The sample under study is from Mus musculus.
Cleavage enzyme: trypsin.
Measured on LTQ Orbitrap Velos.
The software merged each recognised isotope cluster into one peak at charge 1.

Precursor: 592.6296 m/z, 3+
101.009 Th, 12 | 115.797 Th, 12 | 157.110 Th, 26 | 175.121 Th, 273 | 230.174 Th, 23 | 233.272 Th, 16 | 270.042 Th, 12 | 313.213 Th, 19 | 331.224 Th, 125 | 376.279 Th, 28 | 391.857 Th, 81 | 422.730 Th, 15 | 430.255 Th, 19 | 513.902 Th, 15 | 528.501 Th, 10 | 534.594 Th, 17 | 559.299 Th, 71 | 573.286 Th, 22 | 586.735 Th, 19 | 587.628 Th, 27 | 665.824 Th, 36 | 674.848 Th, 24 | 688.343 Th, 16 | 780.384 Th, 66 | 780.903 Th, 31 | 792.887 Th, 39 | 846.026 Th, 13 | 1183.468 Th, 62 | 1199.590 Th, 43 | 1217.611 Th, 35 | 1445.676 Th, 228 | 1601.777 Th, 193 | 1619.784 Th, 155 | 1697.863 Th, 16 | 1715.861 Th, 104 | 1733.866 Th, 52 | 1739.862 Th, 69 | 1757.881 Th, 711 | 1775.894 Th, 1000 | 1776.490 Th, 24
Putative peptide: [TMT6plex]-AEEERVEEEDRR
Conf.: firm
Mods: a TMT 6/10/11-plex tag on the N-terminus | Elemental formula: C68[13C]4H119N22[15N]O29 | Calculated monoisotopic mass: 1774.8649 Da | Explained intensity: 58% | Cleavages seen: 7 of 11 | Measured neutral mass: 1774.867 Da
Labelled peaks: 157.110 -> y1-H2O, 175.121 -> y1, 230.174 -> intact tag, 313.213 -> y2-H2O, 331.224 -> y2, 422.730 -> b5++, 430.255 -> b2, 559.299 -> b3, 665.824 -> b9++, 688.343 -> b4, 792.887 -> b11-NH3++, 1199.590 -> y9-H2O, 1217.611 -> y9, 1445.676 -> b10, 1601.777 -> b11, 1775.894 -> precursor